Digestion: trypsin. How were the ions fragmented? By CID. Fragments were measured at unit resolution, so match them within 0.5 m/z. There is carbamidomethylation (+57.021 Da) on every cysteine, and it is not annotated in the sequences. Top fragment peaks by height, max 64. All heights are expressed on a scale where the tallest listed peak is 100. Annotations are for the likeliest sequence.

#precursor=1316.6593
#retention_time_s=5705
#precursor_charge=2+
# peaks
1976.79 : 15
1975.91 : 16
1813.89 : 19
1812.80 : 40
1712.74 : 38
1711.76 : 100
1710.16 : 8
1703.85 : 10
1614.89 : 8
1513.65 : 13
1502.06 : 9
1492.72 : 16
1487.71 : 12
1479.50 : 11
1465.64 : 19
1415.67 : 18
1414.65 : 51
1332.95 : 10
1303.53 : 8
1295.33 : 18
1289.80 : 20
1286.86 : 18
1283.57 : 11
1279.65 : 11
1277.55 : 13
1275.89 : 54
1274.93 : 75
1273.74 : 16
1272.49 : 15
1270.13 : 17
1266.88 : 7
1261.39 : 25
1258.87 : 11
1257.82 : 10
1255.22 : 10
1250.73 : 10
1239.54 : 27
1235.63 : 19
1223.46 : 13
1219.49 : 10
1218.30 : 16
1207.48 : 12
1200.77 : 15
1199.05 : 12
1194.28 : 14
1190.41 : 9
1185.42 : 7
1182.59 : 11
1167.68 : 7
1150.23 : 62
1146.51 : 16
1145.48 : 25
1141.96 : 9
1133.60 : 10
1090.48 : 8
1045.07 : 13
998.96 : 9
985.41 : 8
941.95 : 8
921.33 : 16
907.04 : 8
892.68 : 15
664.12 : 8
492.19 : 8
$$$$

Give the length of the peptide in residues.
It contains 23 residues.

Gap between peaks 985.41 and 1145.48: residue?
The gap is 160.07, which matches cysteine (C) with carbamidomethylation, residue mass 160.03.

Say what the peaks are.
* 492.19 = y4
* 985.41 = y8
* 1145.48 = y9
* 1414.65 = y12
* 1513.65 = y13
* 1711.76 = y15
* 1812.80 = y16
* 907.04 = y16(2+)
* 1975.91 = y17
* 1045.07 = y18(2+)
* 1150.23 = y20(2+)
* 1185.42 = y21(2+)
* 921.33 = b8
* 1487.71 = b14
* 1146.51 = y9 13C
* 1415.67 = y12 13C
* 1712.74 = y15 13C
* 1813.89 = y16 13C
* 1976.79 = y17 13C

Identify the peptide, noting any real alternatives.
DFAPIIYTPTVGLVCENYSGLFR
Confidence: near certain
Close rivals: none

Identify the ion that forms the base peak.
mz=1711.76; ion=y15; description=the last 15 residues (PTVGLVCENYSGLFR), charge 1+